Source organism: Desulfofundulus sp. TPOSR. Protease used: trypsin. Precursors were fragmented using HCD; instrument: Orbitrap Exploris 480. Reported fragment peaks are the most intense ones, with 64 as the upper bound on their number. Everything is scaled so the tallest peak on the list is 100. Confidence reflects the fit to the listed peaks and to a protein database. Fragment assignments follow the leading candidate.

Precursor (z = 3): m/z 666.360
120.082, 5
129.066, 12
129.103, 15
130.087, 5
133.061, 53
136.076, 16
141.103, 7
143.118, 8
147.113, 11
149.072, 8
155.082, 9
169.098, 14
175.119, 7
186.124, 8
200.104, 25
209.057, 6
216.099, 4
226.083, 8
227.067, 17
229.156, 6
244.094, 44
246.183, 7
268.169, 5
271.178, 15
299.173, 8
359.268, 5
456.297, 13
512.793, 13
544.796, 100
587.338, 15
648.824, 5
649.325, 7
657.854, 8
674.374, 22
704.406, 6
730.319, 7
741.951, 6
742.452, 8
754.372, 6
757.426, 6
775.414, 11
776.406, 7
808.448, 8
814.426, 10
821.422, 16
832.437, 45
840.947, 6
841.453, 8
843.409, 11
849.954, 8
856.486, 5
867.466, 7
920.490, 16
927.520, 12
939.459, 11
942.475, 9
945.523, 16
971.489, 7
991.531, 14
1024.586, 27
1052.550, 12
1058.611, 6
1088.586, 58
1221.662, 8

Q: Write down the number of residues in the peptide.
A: Residues: 19.

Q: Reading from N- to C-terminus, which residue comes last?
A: It is leucine or isoleucine (L/I).

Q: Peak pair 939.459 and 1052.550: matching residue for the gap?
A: Difference 113.091, in line with leucine or isoleucine (L/I) (residue mass 113.084).

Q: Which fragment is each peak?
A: 229.156 y(2); 456.297 y(4); 587.338 y(5); 674.374 y(6); 775.414 y(7); 832.437 y(8); 945.523 y(9); 1058.611 y(10); 1221.662 y(11); 849.954 y(15)++; 129.066 b(2); 200.104 b(3); 299.173 b(4); 776.406 b(8); 939.459 b(9); 1052.550 b(10); 814.426 y(8)-H2O; 927.520 y(9)-H2O; 840.947 y(15)-H2O++; 271.178 a(4); 136.076 imm(Y); 841.453 y(15)-H2O++ isotope

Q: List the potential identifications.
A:
1) AGAVYEGKYLLGTSMARPL [near certain, 99%]